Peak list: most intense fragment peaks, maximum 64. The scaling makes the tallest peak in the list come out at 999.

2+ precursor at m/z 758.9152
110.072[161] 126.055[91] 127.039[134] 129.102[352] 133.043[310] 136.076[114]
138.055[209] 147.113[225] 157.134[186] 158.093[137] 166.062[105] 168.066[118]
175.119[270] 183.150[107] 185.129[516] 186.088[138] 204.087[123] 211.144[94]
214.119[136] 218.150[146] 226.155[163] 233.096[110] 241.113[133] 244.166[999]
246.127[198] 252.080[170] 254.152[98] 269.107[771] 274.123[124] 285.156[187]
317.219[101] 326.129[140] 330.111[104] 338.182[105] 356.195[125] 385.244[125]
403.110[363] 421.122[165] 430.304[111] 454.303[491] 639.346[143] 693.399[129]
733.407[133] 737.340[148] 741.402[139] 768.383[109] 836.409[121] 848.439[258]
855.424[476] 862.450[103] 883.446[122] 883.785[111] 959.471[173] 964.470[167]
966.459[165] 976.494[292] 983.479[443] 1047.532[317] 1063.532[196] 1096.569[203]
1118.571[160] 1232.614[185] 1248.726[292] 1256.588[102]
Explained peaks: 147.11 y1, 244.17 y2, 454.30 y4, 1248.73 y14, 693.40 y15++, 269.11 b2, 326.13 b3, 737.34 b8, 836.41 b9, 964.47 b11, 1063.53 b12, 129.10 y1-H2O, 226.16 y2-H2O, 241.11 a2, 254.15 internal-GVP, 110.07 Imm-H
First choice: MHGGGPTVVAGVPLPK
Reliability: near certain
Lower-ranked matches: none found
Modifications: none
Chemical formula: C68H113N19O18S
Precursor mass error: -4.8 ppm
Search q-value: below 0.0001
Source protein: C-1-tetrahydrofolate synthase, cytoplasmic (DPMN_089028, A0A9D4KVM2)
Location: 627-642
Stretches of unproven order: G4-V8, A10-G11, P13-L14

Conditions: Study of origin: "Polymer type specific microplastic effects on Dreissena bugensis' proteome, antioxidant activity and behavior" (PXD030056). The sample under study is from Dreissena rostriformis bugensis. The sample: material: digestive gland. Enzyme: trypsin. Measurements were performed with Q Exactive HF-X as the instrument.